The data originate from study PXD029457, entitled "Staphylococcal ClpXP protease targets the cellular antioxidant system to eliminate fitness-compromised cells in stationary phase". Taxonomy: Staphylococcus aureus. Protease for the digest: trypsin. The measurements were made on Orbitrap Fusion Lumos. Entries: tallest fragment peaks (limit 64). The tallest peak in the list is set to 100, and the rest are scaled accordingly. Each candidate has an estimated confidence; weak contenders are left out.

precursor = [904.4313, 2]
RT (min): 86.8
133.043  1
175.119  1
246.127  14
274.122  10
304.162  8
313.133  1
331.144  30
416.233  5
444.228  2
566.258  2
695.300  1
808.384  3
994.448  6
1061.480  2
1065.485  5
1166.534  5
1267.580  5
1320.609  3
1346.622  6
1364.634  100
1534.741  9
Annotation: 175.119 y1 | 304.162 y2 | 566.258 y4 | 695.300 y5 | 808.384 y6 | 994.448 y8 | 1065.485 y9 | 1166.534 y10 | 1267.580 y11 | 1364.634 y12 | 1534.741 y14 | 274.122 b2 | 331.144 b3 | 444.228 b4 | 1346.622 y12-H2O | 313.133 b3-H2O | 133.043 a1 | 246.127 a2 | 416.233 a4
Candidate: C[+57.0215]IGIPTTAGEIEFDER [99%]
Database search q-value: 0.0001
From protein: Phosphoribosylformylglycinamidine synthase subunit PurL (purL, P65900)
Protein's organism: Staphylococcus aureus
Cleavage: one end was not made by the enzyme
Order taken from the database: C1-I2, G9-E10, F13-D14